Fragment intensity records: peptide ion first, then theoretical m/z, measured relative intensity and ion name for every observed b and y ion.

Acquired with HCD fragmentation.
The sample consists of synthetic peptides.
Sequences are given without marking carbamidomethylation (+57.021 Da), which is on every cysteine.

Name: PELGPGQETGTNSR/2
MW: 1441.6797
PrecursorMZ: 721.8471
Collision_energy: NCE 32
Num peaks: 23
175.119 5 y1+
227.103 100 b2+
262.151 4 y2+
340.187 25 b3+
376.194 3 y3+
397.208 14 b4+
477.242 2 y4+
523.747 53 y10++
534.263 16 y5+
551.282 1 b6+
552.257 25 y11++
608.799 24 y12++
635.311 33 y6+
673.321 1 y13++
679.341 2 b7+
764.353 31 y7+
808.384 3 b8+
892.412 15 y8+
949.433 20 y9+
1046.486 76 y10+
1103.508 99 y11+
1216.592 43 y12+
1345.634 9 y13+

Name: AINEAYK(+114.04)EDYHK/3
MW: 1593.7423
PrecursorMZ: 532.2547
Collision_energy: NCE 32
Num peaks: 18
147.113 28 y1+
185.128 52 b2+
284.172 32 y2+
299.171 11 b3+
428.214 4 b4+
447.235 40 y3+
467.225 21 y6++
548.757 45 y7++
562.262 33 y4+
584.275 68 y8++
648.796 50 y9++
691.305 73 y5+
705.818 100 y10++
762.360 7 y11++
933.442 74 y6+
1096.506 72 y7+
1167.543 60 y8+
1296.585 5 y9+

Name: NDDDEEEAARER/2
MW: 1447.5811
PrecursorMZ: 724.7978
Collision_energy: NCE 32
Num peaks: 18
175.119 27 y1+
230.077 14 b2+
304.162 7 y2+
345.104 5 b3+
366.193 10 y6++
430.715 22 y7++
460.131 6 b4+
495.236 86 y8++
552.749 77 y9++
589.174 5 b5+
602.337 9 y5+
610.263 100 y10++
667.776 7 y11++
718.216 4 b6+
731.379 6 y6+
860.422 5 y7+
1145.434 5 b10+
1274.477 12 b11+

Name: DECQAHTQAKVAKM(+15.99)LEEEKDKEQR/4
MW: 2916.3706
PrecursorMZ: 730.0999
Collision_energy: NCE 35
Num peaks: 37
175.119 76 y1+
245.077 79 b2+
280.661 7 y4++
303.178 100 y2+
338.175 10 y5++
402.222 24 y6++
405.107 31 b3+
432.220 24 y3+
466.743 21 y7++
531.265 14 y8++
533.166 7 b4+
560.315 86 y4+
595.786 14 y9++
604.203 14 b5+
634.788 10 b11++
652.328 21 y10++
675.342 79 y5+
725.846 31 y11++
741.262 10 b6+
772.065 14 y19+++
789.893 17 y12++
795.745 21 y20+++
803.437 34 y6+
825.412 31 y13++
838.431 10 y21+++
842.310 7 b7+
874.946 14 y14++
891.774 14 y22+++
932.480 24 y7+
938.993 10 y15++
970.368 10 b8+
974.512 10 y16++
1041.405 14 b9+
1061.522 24 y8+
1089.065 7 y18++
1190.565 17 y9+
1303.649 10 y10+

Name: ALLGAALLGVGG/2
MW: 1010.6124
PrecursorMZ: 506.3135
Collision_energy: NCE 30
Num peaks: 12
133.061 100 y2+
185.128 43 b2+
232.129 11 y3+
289.151 10 y4+
298.213 9 b3+
355.234 10 b4+
402.235 11 y5+
426.271 22 b5+
497.308 40 b6+
610.392 35 b7+
723.476 6 b8+
780.498 35 b9+

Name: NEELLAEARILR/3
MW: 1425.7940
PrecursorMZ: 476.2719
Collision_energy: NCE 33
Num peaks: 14
175.119 18 y1+
244.093 18 b2+
288.203 2 y2+
314.716 32 y5++
373.135 9 b3+
379.238 8 y6++
401.287 3 y3+
414.756 65 y7++
471.298 82 y8++
527.840 95 y9++
592.362 100 y10++
628.425 1 y5+
656.883 18 y11++
828.505 2 y7+

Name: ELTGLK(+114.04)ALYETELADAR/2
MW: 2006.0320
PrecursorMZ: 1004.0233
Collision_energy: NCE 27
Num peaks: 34
175.119 4 y1+
243.134 5 b2+
246.156 30 y2+
344.182 2 b3+
361.183 10 y3+
401.203 11 b4+
432.220 11 y4+
514.287 21 b5+
545.304 12 y5+
674.347 10 y6+
747.383 22 y12++
756.425 22 b6+
775.394 28 y7+
803.925 9 y13++
827.462 13 b7+
832.436 26 y14++
882.960 41 y15++
904.437 41 y8+
939.502 4 y16++
940.546 18 b8+
1067.500 84 y9+
1103.609 7 b9+
1180.584 63 y10+
1232.652 6 b10+
1251.622 100 y11+
1333.700 3 b11+
1462.742 2 b12+
1493.759 36 y12+
1575.826 3 b13+
1606.844 3 y13+
1646.864 2 b14+
1663.865 7 y14+
1761.891 2 b15+
1764.913 3 y15+

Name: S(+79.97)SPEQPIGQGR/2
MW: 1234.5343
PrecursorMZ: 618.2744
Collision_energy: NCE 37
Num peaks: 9
175.119 14 y1+
232.140 7 y2+
417.220 18 y4+
491.259 4 y9++
530.305 5 y5+
627.357 100 y6+
755.416 25 y7+
884.458 46 y8+
981.511 7 y9+